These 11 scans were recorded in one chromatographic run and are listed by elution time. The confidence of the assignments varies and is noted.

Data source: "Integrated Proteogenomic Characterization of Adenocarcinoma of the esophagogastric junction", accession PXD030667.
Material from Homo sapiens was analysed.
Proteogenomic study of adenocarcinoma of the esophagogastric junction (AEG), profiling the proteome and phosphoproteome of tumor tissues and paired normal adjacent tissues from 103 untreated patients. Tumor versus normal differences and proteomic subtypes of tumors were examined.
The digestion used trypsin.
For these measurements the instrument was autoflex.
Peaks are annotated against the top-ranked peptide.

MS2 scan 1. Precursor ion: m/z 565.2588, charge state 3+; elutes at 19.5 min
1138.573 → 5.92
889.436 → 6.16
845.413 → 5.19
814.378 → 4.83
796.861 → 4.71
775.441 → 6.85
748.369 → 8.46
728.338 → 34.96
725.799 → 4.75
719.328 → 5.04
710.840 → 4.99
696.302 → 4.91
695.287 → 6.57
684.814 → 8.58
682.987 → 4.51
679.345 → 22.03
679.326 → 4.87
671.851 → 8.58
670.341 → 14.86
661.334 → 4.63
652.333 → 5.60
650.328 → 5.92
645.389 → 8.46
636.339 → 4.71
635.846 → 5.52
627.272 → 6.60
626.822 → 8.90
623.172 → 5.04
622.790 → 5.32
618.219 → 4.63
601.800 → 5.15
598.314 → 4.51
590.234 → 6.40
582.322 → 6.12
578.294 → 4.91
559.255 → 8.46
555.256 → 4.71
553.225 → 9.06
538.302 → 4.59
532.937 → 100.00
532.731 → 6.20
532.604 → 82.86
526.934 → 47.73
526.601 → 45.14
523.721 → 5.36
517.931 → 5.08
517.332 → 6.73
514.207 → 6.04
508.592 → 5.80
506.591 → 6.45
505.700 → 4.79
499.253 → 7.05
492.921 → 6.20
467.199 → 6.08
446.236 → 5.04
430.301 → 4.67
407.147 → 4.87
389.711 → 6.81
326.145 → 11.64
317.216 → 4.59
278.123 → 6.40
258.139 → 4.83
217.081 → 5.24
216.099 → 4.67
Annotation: y3 +GLK 317.216 | y4 +I 430.301 | y5 +S 517.332 | y6 +Q 645.389 | y12^2+ 684.814 | y13^2+ +S 728.338 | y14^2+ +H 796.861 | b3 +THS 326.145 | y13-H3PO4^2+ 679.345 | y13-H2O^2+ 719.328 | p-H3PO4^3+ 532.604 | p-H2O^3+ 559.255 | p-H3PO4^3+ isotope 532.937
Candidate: THSPS(ph)SKDEQSIGLK
ID confidence: low
Other contenders: THSPSS(ph)KDEQSIGLK (low); THS(ph)PSSKDEQSIGLK (very low)
Source protein: Receptor-type tyrosine-protein phosphatase F (PTPRF, P10586)

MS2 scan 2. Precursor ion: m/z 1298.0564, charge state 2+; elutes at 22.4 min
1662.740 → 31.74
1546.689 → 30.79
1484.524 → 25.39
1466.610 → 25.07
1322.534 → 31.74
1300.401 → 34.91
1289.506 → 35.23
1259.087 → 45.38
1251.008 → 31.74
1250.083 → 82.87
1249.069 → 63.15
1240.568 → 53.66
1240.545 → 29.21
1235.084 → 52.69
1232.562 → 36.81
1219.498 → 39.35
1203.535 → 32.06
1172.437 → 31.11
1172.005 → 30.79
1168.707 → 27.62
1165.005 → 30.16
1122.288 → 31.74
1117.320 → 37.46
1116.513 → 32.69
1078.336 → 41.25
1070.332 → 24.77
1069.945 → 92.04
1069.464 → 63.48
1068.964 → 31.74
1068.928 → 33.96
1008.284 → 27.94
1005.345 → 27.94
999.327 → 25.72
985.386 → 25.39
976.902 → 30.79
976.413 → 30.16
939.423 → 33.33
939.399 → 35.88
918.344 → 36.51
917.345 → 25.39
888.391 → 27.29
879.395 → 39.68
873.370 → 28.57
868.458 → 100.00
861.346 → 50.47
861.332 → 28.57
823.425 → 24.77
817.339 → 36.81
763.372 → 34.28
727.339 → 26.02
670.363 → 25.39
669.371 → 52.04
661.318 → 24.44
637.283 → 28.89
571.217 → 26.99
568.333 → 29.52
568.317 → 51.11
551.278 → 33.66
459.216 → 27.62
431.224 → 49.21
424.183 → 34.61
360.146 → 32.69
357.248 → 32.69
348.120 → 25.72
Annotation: y5 568.317 | y6 +T 669.371 | y8 +AQ 868.458 | y17^2+ 976.902 | y19^2+ +PS 1068.964 | b4 360.146 | b5 +V 459.216 | y16-H2O^2+ 939.399 | b13-H2O 1322.534 | a5 431.224 | p-H3PO4^2+ 1249.069 | y19^2+ isotope 1069.464
Candidate: SASNVPSGKS(ph)TDEEEEAQTPQAPR
ID confidence: low
Other contenders: SASNVPSGKST(ph)DEEEEAQTPQAPR (very low); SASNVPS(ph)GKSTDEEEEAQTPQAPR (very low)
Source protein: REST corepressor 3 (RCOR3, Q9P2K3)

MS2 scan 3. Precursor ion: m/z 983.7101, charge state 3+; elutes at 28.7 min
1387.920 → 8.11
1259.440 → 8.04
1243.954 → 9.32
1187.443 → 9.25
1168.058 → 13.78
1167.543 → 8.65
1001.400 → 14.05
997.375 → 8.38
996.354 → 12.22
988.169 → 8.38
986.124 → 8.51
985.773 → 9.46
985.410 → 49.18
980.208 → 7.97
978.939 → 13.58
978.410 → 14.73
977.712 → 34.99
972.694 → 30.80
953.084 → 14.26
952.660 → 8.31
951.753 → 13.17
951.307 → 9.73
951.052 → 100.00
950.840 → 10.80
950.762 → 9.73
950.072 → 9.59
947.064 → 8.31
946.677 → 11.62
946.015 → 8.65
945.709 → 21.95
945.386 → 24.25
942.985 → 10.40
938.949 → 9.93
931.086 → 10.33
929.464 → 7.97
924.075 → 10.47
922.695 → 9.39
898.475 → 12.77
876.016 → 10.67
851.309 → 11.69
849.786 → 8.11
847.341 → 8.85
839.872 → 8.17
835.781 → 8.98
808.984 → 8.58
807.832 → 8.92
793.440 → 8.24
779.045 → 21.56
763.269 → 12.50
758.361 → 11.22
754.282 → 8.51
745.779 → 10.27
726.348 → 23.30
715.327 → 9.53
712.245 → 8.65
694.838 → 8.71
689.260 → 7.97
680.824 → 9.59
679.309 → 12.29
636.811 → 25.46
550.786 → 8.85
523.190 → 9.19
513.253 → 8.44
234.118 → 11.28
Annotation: y8 898.475 | y12^2+ 636.811 | y25^3+ 946.015 | b6 679.309 | b12^2+ 712.245 | b22^2+ 1259.440 | y15-H3PO4^2+ 758.361 | p-H3PO4^3+ 951.052 | p-H2O^3+ 977.712
Candidate: LHNENAEMDS(ph)DSSS(ph)SGTETDLHGSLR
ID confidence: very low
Other contenders: LHNENAEMDS(ph)DSS(ph)SSGTETDLHGSLR (very low); LHNENAEMDS(ph)DS(ph)SSSGTETDLHGSLR (very low); LHNENAEMDSDS(ph)SS(ph)SGTETDLHGSLR (very low)

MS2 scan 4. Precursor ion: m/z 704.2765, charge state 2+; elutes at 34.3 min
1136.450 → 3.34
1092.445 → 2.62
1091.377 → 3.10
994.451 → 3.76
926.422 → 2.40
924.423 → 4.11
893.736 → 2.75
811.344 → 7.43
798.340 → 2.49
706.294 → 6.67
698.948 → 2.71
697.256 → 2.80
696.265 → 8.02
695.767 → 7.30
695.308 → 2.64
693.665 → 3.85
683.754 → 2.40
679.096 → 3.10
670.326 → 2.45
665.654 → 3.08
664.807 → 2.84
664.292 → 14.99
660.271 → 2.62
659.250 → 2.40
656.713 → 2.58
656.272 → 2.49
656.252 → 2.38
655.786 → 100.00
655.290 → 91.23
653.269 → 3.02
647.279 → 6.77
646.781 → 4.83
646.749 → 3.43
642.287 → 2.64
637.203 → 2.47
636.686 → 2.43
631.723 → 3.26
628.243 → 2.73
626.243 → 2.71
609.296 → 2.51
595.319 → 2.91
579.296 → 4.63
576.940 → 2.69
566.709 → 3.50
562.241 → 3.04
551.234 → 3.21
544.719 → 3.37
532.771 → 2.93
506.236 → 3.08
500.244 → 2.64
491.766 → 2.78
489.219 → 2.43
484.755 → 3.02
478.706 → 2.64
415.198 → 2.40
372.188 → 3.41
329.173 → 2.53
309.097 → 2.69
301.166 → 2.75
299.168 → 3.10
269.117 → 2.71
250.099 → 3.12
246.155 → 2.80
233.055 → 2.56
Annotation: y2 +AR 246.155 | y7 811.344 | y8 +I 924.423 | b9 1091.377 | p-H3PO4^2+ 655.290 | p-NH3^2+ 695.767 | p-H3PO4^2+ isotope 655.786 | p-NH3^2+ isotope 696.265
Candidate: S(ph)C(cam)GVIS(ph)MPVAAR
ID confidence: fairly high
Other contenders: none in contention
Monoisotopic mass: 1406.5489 Da
Precursor error: -7.4 ppm
Explained intensity: 55%
Bond coverage: 4 of 11
Source protein: Trafficking protein particle complex subunit 10 (TRAPPC10, P48553)

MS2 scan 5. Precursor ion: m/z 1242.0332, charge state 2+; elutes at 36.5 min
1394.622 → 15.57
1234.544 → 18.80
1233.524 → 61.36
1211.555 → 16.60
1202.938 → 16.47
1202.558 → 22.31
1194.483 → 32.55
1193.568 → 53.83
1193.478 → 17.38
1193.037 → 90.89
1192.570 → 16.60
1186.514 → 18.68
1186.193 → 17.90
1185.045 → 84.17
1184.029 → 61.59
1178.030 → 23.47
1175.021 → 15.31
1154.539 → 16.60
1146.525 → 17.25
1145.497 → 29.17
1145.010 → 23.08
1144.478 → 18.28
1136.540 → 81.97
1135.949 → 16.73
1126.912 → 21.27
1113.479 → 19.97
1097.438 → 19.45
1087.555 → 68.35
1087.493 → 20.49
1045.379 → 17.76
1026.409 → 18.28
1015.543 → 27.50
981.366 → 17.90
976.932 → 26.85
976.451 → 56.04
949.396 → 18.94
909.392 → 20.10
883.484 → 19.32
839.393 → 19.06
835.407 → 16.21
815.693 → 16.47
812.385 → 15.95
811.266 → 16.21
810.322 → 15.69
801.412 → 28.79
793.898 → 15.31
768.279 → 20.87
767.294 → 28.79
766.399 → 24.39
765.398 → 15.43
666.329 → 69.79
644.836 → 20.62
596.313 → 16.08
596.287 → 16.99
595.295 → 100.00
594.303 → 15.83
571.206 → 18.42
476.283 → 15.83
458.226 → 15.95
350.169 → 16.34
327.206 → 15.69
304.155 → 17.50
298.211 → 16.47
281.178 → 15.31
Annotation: y5 595.295 | y6 +A 666.329 | y7 +V 765.398 | y9 +HL 1015.543 | y11^2+ +LC(cam) 644.836 | y17^2+ 976.451 | b16^2+ 909.392 | y15-H3PO4^2+ 835.407 | b11-H3PO4 1097.438 | p-H3PO4^2+ 1193.037 | p-NH3^2+ 1233.524
Candidate: GESEEPSSPQS(ph)LC(cam)HLVAPGHER
ID confidence: medium
Other contenders: GESEEPSS(ph)PQSLC(cam)HLVAPGHER (very low); GESEEPS(ph)SPQSLC(cam)HLVAPGHER (very low)
Source protein: Nesprin-2 (SYNE2, Q8WXH0)

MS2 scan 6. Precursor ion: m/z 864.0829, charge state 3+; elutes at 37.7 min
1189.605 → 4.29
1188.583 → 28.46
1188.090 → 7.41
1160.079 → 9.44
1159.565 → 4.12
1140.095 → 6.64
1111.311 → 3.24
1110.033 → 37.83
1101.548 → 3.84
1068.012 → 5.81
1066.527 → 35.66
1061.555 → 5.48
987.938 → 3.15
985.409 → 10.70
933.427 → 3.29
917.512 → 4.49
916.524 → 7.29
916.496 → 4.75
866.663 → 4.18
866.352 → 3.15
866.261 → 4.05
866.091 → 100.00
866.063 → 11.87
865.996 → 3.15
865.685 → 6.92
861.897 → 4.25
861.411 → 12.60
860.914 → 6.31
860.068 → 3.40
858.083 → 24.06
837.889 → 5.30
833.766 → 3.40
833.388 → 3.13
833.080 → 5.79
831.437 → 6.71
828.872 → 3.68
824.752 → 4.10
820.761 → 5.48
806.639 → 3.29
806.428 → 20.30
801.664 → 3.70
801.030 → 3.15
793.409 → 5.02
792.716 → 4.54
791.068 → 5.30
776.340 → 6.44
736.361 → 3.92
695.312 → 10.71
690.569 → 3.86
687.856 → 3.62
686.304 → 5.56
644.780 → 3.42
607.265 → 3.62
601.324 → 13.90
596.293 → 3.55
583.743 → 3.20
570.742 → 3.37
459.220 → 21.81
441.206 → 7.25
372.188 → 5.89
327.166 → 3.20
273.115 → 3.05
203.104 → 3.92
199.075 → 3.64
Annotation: y9 916.496 | y12^2+ +PTS 601.324 | y17^2+ 860.914 | y21^2+ 1066.527 | y22^2+ +S 1110.033 | y23^2+ +V 1159.565 | y24^2+ +G 1188.090 | b3 +NTG 273.115 | b4 +V 372.188 | b5 +S 459.220 | b13^2+ 644.780 | b14^2+ +T 695.312 | b17^2+ +PTS 837.889 | y25-H3PO4^2+ 1189.605 | b2-NH3 199.075 | b5-H2O 441.206 | b12-H2O^2+ 607.265 | b14-H2O^2+ 686.304 | b17-H2O^2+ 828.872 | p-H3PO4^3+ 831.437 | p-H2O^3+ 858.083 | y17^2+ isotope 861.411
Candidate: NTGVSPASRPS(ph)PGTPTSPSNLTSGLK
ID confidence: medium
Other contenders: NTGVSPASRPSPGT(ph)PTSPSNLTSGLK (very low)
Source protein: Regulation of nuclear pre-mRNA domain-containing protein 2 (RPRD2, Q5VT52)

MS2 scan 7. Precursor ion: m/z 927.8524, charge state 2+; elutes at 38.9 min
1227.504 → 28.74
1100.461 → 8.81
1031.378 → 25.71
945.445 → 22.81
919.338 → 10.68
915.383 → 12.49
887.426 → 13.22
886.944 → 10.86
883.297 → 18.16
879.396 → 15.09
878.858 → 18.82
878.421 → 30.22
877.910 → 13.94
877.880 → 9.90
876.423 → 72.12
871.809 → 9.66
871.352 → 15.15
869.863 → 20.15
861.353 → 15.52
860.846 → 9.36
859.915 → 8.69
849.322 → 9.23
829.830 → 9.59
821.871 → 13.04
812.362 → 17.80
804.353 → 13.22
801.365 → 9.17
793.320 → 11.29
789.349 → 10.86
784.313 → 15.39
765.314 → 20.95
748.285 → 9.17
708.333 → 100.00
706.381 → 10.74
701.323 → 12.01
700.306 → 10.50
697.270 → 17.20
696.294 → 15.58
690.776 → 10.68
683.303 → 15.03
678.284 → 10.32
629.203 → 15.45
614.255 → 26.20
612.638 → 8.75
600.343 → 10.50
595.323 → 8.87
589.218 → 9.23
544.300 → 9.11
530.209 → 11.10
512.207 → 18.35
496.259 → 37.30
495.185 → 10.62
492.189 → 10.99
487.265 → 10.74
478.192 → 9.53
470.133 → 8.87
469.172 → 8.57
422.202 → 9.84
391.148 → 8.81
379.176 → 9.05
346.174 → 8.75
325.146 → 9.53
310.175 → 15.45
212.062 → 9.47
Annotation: y2 +YK 310.175 | y3 +W 496.259 | y5 +PD 708.333 | y7 +PA 876.423 | y10 +PSS(ph) 1227.504 | y10^2+ 614.255 | y8-H3PO4 945.445 | p-H3PO4^2+ 878.858 | p-NH3^2+ 919.338
Candidate: ATSS(ph)SNPSS(ph)PAPDWYK
ID confidence: very low
Other contenders: ATSSS(ph)NPSS(ph)PAPDWYK (very low); ATS(ph)SSNPSS(ph)PAPDWYK (very low); AT(ph)SSSNPSS(ph)PAPDWYK (very low)
Source protein: Transcriptional regulator ATRX (ATRX, P46100)

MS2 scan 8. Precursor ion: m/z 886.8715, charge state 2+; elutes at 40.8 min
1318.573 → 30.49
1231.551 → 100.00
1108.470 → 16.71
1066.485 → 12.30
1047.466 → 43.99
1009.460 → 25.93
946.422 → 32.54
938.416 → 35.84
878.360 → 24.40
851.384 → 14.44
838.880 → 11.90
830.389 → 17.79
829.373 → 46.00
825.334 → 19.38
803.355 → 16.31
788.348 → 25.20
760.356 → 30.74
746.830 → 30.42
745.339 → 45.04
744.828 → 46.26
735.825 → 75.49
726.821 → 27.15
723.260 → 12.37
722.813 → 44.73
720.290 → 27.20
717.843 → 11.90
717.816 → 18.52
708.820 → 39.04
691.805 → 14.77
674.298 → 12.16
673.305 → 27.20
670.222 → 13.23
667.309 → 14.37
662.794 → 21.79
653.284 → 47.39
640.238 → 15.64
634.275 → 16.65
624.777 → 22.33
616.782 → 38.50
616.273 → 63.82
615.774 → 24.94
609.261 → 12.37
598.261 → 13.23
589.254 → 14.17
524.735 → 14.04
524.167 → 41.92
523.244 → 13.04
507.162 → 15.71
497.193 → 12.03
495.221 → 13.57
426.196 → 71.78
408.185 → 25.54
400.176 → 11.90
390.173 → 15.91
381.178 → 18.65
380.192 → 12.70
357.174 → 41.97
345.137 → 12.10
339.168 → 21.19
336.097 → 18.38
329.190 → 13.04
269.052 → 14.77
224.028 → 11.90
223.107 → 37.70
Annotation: y2 +GF 223.107 | y4 +SA 381.178 | y7 +HEL 760.356 | y9 +GE 946.422 | y10 +T 1047.466 | y12 +PS 1231.551 | y12^2+ 616.273 | y13 +S 1318.573 | b12^2+ 640.238 | y15-H3PO4^2+ 744.828 | y16-H3PO4^2+ 788.348 | b3-H2O 336.097 | b4-H3PO4 357.174 | b5-H2O 524.167 | b15-H3PO4^2+ 726.821 | p-NH3^2+ 878.360 | internal-HEL 380.192 | internal-PSTGEH 609.261
Candidate: VSS(ph)TSPSTGEHELSAGF
ID confidence: medium
Other contenders: VS(ph)STSPSTGEHELSAGF (very low); VSSTS(ph)PSTGEHELSAGF (very low); VSST(ph)SPSTGEHELSAGF (very low)
Source protein: C-C chemokine receptor type 1 (CCR1, P32246)

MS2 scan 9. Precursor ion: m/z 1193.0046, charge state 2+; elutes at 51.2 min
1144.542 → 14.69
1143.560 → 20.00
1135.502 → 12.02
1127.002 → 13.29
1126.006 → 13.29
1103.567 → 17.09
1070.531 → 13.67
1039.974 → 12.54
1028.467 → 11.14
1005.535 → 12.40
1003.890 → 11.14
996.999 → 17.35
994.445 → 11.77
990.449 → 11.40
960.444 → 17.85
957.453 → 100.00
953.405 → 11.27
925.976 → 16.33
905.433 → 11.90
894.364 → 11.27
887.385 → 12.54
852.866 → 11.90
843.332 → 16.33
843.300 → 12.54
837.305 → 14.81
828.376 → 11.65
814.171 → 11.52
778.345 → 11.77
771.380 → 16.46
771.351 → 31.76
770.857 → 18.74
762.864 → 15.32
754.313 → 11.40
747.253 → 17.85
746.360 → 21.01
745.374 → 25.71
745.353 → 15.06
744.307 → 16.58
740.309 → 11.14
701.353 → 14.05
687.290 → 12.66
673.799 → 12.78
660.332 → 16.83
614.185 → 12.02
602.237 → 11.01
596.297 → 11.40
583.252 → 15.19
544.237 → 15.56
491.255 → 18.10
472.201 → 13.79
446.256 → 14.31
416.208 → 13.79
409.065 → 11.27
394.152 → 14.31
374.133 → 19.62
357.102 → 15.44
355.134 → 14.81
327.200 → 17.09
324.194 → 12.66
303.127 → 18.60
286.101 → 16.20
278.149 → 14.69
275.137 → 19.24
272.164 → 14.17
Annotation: y4 446.256 | y7 +SPD 745.374 | y9 +PD 957.453 | y10 +L 1070.531 | b3 +NST 303.127 | b4 +L 416.208 | y21-H2O^2+ 1127.002 | b3-NH3 286.101 | b7-H3PO4 687.290 | b8-H3PO4 744.307 | a3 275.137
Candidate: NSTLSDS(ph)GMIDNLPDSPDEVAK
ID confidence: medium
Other contenders: NSTLS(ph)DSGMIDNLPDSPDEVAK (very low)
Source protein: SH3 domain-binding protein 4 (SH3BP4, Q9P0V3)

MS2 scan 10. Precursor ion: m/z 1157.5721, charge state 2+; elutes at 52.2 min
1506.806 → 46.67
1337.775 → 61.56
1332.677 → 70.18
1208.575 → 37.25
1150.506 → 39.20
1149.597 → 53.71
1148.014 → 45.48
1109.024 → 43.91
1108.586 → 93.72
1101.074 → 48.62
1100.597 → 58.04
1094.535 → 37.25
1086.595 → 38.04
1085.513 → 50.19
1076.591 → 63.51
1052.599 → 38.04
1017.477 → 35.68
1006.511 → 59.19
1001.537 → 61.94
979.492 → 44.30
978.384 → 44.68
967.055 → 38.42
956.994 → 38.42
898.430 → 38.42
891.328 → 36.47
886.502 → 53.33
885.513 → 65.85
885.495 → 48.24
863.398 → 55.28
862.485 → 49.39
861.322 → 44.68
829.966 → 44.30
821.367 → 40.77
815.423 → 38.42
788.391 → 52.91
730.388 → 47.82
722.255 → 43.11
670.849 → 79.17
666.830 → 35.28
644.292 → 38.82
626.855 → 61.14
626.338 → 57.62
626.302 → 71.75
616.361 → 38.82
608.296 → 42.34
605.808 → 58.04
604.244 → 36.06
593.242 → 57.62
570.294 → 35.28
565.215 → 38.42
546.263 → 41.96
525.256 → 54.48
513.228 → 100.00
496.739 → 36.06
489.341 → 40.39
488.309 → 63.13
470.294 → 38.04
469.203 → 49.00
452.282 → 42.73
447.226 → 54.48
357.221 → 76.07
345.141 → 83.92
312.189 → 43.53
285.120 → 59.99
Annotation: y4 488.309 | y5 +Q 616.361 | y8 +PAT 885.513 | b5 593.242 | b8 +M(ox)TH 978.384 | y4-H2O 470.294 | y18-NH3^2+ 1001.537 | b3-H3PO4 285.120 | b6-H2O 722.255 | p-H3PO4^2+ 1108.586
Candidate: S(ph)QSPLM(ox)THPQILPATQDILK
ID confidence: medium
Other contenders: none in contention

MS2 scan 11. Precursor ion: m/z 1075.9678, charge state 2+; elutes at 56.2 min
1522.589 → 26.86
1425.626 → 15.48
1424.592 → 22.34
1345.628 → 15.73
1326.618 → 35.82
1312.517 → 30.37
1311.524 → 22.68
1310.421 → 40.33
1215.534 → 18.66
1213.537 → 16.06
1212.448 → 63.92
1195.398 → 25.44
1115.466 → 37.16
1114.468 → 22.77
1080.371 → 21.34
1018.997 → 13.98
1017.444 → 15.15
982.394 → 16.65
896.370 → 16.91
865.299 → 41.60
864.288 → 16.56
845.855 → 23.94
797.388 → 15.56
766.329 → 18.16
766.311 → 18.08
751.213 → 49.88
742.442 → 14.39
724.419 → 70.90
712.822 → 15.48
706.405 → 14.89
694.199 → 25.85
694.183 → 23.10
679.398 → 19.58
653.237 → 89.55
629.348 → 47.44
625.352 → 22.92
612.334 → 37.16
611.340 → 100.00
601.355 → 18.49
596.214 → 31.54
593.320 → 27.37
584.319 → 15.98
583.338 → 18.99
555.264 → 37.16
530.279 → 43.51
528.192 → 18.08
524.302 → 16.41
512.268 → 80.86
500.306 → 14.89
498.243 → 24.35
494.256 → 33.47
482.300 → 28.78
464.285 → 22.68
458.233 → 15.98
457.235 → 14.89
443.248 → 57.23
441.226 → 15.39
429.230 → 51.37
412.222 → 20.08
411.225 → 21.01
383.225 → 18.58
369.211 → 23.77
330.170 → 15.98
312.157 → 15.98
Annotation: y6 694.199 | y7 +G 751.213 | y8 +L 864.288 | y10 +SE 1080.371 | y11 +D 1195.398 | y12 +D 1310.421 | y14 +LV 1522.589 | b4 443.248 | b5 +S 530.279 | b6 +V 629.348 | b7 +L 742.442 | y6-H3PO4 596.214 | y7-H3PO4 653.237 | y8-H3PO4 766.329 | y10-H3PO4 982.394 | y12-H3PO4 1212.448 | y13-H3PO4 1311.524 | y14-H3PO4 1424.592 | b5-H2O 512.268 | b6-H2O 611.340 | b7-H2O 724.419 | a6 601.355 | internal-VLES 429.230 | y13-H3PO4 isotope 1312.517
Candidate: TVLESVLVDDSELGGAGS(ph)S(ph)R
ID confidence: high
Other contenders: none in contention
Monoisotopic mass: 2149.9181 Da
Precursor error: +1.4 ppm
Explained intensity: 53%
Bond coverage: 10 of 19
Source protein: Prostaglandin D2 receptor 2 (PTGDR2, Q9Y5Y4)